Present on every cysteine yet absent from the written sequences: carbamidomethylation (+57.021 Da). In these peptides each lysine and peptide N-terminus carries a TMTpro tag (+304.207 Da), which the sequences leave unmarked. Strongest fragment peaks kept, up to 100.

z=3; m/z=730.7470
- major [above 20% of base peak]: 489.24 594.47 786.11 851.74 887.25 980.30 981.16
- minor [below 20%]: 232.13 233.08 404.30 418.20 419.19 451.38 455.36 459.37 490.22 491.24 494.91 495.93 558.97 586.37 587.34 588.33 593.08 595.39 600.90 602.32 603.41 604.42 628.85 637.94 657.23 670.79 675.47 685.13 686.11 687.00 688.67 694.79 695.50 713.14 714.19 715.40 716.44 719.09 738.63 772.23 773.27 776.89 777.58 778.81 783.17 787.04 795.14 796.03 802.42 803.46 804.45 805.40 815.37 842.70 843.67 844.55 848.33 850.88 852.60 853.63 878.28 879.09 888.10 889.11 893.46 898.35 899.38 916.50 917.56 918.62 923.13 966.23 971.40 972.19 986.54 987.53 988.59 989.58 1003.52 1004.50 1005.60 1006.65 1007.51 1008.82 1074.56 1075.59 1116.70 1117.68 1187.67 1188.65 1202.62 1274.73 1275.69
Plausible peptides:
* VSIAELAQASNSLIAWGR (very high)
Elemental formula: C91[13C]7H161N25[15N]2O29 | Theoretical neutral mass: 2189.2129 Da | Share of listed intensity explained: 71% | Bond coverage: 13 of 17 | Protein: DDRGK domain-containing protein 1 (DDRGK1, Q96HY6) | Residues: 289-306 | Organism: Homo sapiens | Order not shown by the fragments: S2-E5, G17-R18
Fragment ions: y2 232.13, b1 404.30, y3 418.20, y3 isotope 419.19, y4 489.24, y4 isotope 490.22, b7^2+ 494.91, b3-18 586.37, b3-18 isotope 587.34, b9^2+ 594.47, y5 602.32, y5 isotope 603.41, y6 715.40, y6 isotope 716.44, b13-18^2+ 786.11, b13^2+ 795.14, y7 802.42, y7 isotope 803.46, b5 804.45, b5 isotope 805.40, b14^2+ 851.74, b15^2+ 887.25, y8 916.50, b6 917.56, b6 isotope 918.62, b16^2+ 980.30, y9-17 986.54, y9-17 isotope 987.53, b7 988.59, b7 isotope 989.58, y9 1003.52, y9 isotope 1004.50, y10 1074.56, y10 isotope 1075.59, b8 1116.70, b8 isotope 1117.68, b9 1187.67, b9 isotope 1188.65, y11 1202.62, b10 1274.73

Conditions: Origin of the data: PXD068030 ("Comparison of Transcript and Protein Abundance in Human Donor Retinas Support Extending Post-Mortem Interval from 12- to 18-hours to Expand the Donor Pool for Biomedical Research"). Sample: Homo sapiens. Recorded for this sample: material: retina (macular punch inferior to fovea); mixed in multiplex: post-mortem interval 12 h and 18 h, 7 donors; fraction: high pH fraction 35% acetonitrile. Proteins were subjected to digestion with trypsin. Instrument and fragmentation method: Orbitrap Eclipse, CID. MS2 resolution: low (0.5 m/z tolerance).